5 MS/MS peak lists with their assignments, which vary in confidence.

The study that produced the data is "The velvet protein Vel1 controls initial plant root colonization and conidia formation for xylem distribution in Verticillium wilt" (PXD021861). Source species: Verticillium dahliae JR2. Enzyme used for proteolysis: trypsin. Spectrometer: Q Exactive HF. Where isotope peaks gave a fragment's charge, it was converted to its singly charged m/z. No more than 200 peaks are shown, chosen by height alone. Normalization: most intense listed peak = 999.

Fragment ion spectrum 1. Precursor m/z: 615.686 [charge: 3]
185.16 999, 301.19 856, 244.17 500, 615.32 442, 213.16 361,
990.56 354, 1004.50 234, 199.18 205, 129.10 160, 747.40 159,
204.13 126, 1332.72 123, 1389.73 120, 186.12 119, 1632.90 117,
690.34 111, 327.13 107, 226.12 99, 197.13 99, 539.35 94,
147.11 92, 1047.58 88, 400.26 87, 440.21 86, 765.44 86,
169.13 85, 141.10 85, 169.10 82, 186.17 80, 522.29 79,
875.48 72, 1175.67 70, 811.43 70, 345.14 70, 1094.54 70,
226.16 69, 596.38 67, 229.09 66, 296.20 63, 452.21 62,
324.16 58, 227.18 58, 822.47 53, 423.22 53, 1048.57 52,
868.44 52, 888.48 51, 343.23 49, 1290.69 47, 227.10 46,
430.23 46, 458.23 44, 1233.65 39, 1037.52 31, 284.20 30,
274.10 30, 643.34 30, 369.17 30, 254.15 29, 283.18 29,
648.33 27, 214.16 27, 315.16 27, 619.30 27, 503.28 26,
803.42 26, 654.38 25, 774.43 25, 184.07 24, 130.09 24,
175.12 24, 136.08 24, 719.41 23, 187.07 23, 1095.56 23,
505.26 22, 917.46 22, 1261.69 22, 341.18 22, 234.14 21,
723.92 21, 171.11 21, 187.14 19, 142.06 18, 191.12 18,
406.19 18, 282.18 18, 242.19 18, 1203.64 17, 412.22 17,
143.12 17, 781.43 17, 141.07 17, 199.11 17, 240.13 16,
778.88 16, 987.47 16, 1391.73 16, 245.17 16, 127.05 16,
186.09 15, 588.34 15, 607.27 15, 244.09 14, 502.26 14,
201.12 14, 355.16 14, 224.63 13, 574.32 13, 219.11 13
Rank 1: LVADGTIK(+57.02)PQPEPVVPK
Assignment confidence: favoured, 70%
Runners-up: other [outside chance, 30%]
Fragment matches:
- y1-H2O, 129.10
- y1-NH3, 130.09
- y1, 147.11
- a2, 185.16
- a2+i, 186.17
- b2, 213.16
- b2+i, 214.16
- y2-H2O, 226.16
- int(ADG), 244.09
- y2, 244.17
- y2+i, 245.17
- int(DGT), 274.10
- b3, 284.20
- int(PVV), 296.20
- int(PEP), 324.16
- y3, 343.23
- int(ADGT), 345.14
- int(QPE), 355.16
- int(TIK(+57.02)), 400.26
- int(PEPV), 423.22
- int(PQPE), 452.21
- int(PEPVV), 522.29
- y5, 539.35
- y10²⁺, 588.34
- int(PQPEPV), 648.33
- y13²⁺, 723.92
- y7, 765.44
- y14²⁺, 781.43
- y9, 990.56
- y10, 1175.67
- y15, 1632.90

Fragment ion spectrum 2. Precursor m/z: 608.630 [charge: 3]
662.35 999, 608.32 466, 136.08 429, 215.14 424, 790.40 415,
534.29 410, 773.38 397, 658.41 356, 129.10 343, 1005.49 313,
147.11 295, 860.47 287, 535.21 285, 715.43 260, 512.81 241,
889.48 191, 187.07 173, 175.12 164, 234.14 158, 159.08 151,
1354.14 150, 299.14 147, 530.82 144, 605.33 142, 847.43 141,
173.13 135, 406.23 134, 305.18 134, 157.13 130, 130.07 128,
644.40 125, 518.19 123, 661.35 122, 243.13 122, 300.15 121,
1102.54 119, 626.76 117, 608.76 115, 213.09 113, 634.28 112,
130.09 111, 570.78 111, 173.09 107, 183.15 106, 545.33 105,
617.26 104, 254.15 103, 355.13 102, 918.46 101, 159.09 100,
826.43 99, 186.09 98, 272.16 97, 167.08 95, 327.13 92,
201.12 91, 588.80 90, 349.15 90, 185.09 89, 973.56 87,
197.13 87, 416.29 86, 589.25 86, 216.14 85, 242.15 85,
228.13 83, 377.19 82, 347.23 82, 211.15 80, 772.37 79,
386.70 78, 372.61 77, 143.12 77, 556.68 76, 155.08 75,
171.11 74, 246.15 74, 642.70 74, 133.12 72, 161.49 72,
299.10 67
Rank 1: N(+0.98)AANYVAETVQGAGATASK
Assignment confidence: uncertain, 50%
Runners-up: NAAN(+0.98)YVAETVQGAGATASK [uncertain, 40%]
The peaks do not settle the modification site.
Taxon: Verticillium dahliae
Fragment matches (top candidate):
- y1-H2O, 129.10
- y1-NH3, 130.09
- immonium Y, 136.08
- int(VA-CO), 143.12
- y1, 147.11
- int(AT-H2O), 155.08
- a2, 159.08
- int(VA), 171.11
- int(AT), 173.09
- int(TV-CO), 173.13
- int(AN), 186.09
- b2, 187.07
- int(TV), 201.12
- y2-H2O, 216.14
- int(VQ), 228.13
- y2, 234.14
- int(VAE), 300.15
- y3, 305.18
- int(ANY), 349.15
- b4-NH3, 355.13
- y9-H2O²⁺, 386.70
- y4, 406.23
- b5-NH3, 518.19
- y6, 534.29
- b5, 535.21
- y7, 605.33
- b6-NH3, 617.26
- b6, 634.28
- y8, 662.35
- y9-NH3, 773.38
- y9, 790.40
- y10, 889.48
- y12-NH3, 1102.54

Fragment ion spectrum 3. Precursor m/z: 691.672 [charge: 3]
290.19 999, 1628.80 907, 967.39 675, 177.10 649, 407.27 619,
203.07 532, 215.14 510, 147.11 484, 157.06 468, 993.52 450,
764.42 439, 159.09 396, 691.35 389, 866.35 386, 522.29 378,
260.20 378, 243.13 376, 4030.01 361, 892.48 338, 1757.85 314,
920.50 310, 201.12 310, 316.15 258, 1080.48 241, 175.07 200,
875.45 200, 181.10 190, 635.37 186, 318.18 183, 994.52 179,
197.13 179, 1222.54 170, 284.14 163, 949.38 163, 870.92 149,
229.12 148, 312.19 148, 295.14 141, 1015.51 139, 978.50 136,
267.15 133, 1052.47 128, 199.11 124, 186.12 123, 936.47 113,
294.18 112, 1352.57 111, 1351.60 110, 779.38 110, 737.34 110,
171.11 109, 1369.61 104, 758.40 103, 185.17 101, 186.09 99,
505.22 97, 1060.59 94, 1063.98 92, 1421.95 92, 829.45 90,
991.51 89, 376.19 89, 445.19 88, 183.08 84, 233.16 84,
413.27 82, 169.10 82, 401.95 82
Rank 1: SDLEANVDTLTQEIDFLK with a sodium ion in place of a proton (+21.982 Da) (unlocalised)
Assignment confidence: probable, 90%
Fragment matches:
- y1, 147.11
- a2, 175.07
- int(AN), 186.09
- int(TL-H2O), 197.13
- int(DL-CO), 201.12
- b2, 203.07
- int(TL), 215.14
- int(DL), 229.12
- int(LE), 243.13
- y2, 260.20
- b3, 316.15
- int(IDF), 376.19
- y3, 407.27
- b4, 445.19
- y4, 522.29
- y5, 635.37
- y6, 764.42
- y13²⁺, 779.38
- b8, 866.35
- y15-NH3²⁺, 870.92
- y7-NH3, 875.45
- y7, 892.48
- b9-H2O, 949.38
- b9, 967.39
- y8, 993.52
- b10, 1080.48
- y14, 1628.80
- y15, 1757.85

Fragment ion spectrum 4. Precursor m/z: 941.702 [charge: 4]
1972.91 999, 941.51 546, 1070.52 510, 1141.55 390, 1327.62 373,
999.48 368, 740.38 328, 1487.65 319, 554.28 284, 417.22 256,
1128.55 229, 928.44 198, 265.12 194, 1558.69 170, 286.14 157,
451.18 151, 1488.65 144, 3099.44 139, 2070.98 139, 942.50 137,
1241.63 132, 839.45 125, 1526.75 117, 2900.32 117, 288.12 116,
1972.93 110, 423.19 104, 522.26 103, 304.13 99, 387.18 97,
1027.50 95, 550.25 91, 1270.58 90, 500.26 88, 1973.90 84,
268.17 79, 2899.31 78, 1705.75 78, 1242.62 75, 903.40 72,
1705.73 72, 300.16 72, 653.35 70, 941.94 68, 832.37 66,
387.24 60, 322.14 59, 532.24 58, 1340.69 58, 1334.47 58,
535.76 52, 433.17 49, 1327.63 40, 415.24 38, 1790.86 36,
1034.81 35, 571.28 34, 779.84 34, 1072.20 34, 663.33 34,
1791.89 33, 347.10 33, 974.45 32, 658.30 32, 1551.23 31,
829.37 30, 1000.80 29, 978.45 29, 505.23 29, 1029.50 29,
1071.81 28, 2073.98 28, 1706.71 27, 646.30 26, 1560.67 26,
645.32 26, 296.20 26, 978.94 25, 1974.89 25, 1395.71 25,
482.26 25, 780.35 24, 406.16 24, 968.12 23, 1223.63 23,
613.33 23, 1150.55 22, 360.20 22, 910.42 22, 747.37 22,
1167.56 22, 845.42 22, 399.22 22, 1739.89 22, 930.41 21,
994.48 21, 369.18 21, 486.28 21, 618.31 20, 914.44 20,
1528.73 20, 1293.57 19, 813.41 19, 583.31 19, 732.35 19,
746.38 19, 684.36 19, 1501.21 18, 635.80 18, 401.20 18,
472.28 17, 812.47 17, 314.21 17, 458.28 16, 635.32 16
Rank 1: YTGEVLTVDEAGNDKVVPGLFAC(+57.02)GEAAC(+57.02)VSVHGANR picked at isotope +1
Assignment confidence: favoured, 80%
Runners-up: YTGEVLTVDEAGN(+0.98)DKVVPGLFAC(+57.02)GEAAC(+57.02)VSVHGANR [outside chance, 20%]
The extra dalton could be deamidation or an isotope peak.
Taxon: Verticillium dahliae
Fragment matches (top candidate):
- b2, 265.12
- int(PGL), 268.17
- int(GEV), 286.14
- int(TGE), 288.12
- int(VVP), 296.20
- b3-H2O, 304.13
- int(VLT), 314.21
- b3, 322.14
- int(C(+57.02)GE), 347.10
- y3, 360.20
- int(TGEV), 387.18
- int(GEVL), 399.22
- int(PGLF), 415.24
- y4, 417.22
- a4, 423.19
- b4-H2O, 433.17
- b4, 451.18
- a5, 522.26
- b5-H2O, 532.24
- y10²⁺, 535.76
- b5, 550.25
- y5, 554.28
- y11²⁺, 571.28
- y12²⁺, 635.80
- b6-H2O, 645.32
- int(PGLFAC(+57.02)), 646.30
- y6, 653.35
- y19³⁺, 658.30
- y7, 740.38
- b7-H2O, 746.38
- y15²⁺, 779.84
- y8, 839.45
- y19-NH3²⁺, 978.45
- y9, 999.48
- y10, 1070.52
- y11, 1141.55
- y13, 1327.62
- y14, 1487.65
- y14+i, 1488.65
- y15, 1558.69
- y16, 1705.75
- y19, 1972.91

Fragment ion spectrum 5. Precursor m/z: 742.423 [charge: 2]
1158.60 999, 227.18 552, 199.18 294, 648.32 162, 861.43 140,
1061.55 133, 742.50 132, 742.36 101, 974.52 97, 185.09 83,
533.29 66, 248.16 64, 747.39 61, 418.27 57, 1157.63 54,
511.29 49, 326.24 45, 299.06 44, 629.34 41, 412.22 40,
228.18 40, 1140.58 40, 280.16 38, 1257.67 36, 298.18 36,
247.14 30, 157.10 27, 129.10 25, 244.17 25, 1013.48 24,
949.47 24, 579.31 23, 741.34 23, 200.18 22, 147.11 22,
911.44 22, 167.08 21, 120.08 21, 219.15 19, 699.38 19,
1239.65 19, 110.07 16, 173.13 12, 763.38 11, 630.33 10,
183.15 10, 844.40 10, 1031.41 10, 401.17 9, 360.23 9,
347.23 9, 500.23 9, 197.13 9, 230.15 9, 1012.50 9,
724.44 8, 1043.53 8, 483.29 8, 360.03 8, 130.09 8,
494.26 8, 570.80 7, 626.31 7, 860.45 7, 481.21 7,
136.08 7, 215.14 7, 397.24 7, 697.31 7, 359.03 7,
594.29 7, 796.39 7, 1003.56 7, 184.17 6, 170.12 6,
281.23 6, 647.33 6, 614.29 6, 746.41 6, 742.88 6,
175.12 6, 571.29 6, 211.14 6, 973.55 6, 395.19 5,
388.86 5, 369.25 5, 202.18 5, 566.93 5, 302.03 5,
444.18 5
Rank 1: LLVPSINVN(+0.98)DAVTK
Assignment confidence: secure, 99%
Modifications: deamidation on N9 | Taxon: Verticillium dahliae | Stretches of unproven order: none
Fragment matches:
- y1-H2O, 129.10
- y1-NH3, 130.09
- y1, 147.11
- int(PS-CO), 157.10
- int(PS-H2O), 167.08
- int(PS), 185.09
- int(VP), 197.13
- a2, 199.18
- a2+i, 200.18
- b2, 227.18
- b2+i, 228.18
- y2-H2O, 230.15
- y2, 248.16
- int(PSI-H2O), 280.16
- int(PSI), 298.18
- b3, 326.24
- y3, 347.23
- int(VN(+0.98)DA), 401.17
- int(PSIN), 412.22
- y4, 418.27
- int(NVN(+0.98)D), 444.18
- int(PSINV), 511.29
- y5, 533.29
- y11-H2O²⁺, 570.80
- y11-NH3²⁺, 571.29
- int(PSINVN(+0.98)), 626.31
- y12²⁺, 629.34
- y6, 648.32
- y7, 747.39
- y8, 861.43
- y9, 974.52
- y10, 1061.55
- y11-H2O, 1140.58
- y11, 1158.60
- y12-H2O, 1239.65
- y12, 1257.67